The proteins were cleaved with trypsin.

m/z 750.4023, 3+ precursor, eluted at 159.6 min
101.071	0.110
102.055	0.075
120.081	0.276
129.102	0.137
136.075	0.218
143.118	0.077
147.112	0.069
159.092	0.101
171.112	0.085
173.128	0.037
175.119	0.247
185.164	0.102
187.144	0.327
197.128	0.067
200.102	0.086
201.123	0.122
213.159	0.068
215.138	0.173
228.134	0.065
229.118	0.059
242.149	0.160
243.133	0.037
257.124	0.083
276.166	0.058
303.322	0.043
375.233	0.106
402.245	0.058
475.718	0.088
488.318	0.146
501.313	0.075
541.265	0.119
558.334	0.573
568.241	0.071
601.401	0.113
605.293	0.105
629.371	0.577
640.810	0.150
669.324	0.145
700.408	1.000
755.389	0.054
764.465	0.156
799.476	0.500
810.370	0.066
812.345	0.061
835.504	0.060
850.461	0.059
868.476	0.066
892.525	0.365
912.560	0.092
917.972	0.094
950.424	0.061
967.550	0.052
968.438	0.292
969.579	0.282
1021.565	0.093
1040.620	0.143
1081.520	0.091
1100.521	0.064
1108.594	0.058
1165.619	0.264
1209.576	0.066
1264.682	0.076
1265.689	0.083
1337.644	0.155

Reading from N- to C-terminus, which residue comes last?
Arginine, i.e. R.

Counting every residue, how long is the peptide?
A total of 22 residues.

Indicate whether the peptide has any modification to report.
Yep: oxidation on M5.

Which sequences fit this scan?
ISGYM(+15.99)LESALQAGLVAAGVNIR
Chance of being right: 0.99
Not ruled out: none

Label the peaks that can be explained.
700.408 is y7, 629.371 is y6, 558.334 is y5, 799.476 is y8, 968.438 is b9, 969.579 is y10, 175.119 is y1, 136.075 is imm(Y), 215.138 is int(LE-28), 242.149 is int(LQ), 1337.644 is b13, 1040.620 is y11, 201.123 is b2, 101.071 is imm(Q), 185.164 is int(LV-28), 912.560 is y9, 1081.520 is b10, 200.102 is int(QA), 171.112 is int(GL), 257.124 is int(QAG), 143.118 is int(GL-28), 102.055 is imm(E), 501.313 is y4, 568.241 is b5, 213.159 is int(LV), 810.370 is b7, 1209.576 is b11, 228.134 is int(NI), 950.424 is b9-18, 402.245 is y3, 243.133 is int(LE), 173.128 is a2

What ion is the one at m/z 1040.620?
The m/z 1040.620 peak is y11, meaning the last 11 residues (AGLVAAGVNIR), charge 1+.

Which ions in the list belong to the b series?
b2, b5, b7, b9, b10, b11 and b13.

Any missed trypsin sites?
No.

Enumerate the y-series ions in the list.
y1, y3, y4, y5, y6, y7, y8, y9, y10 and y11.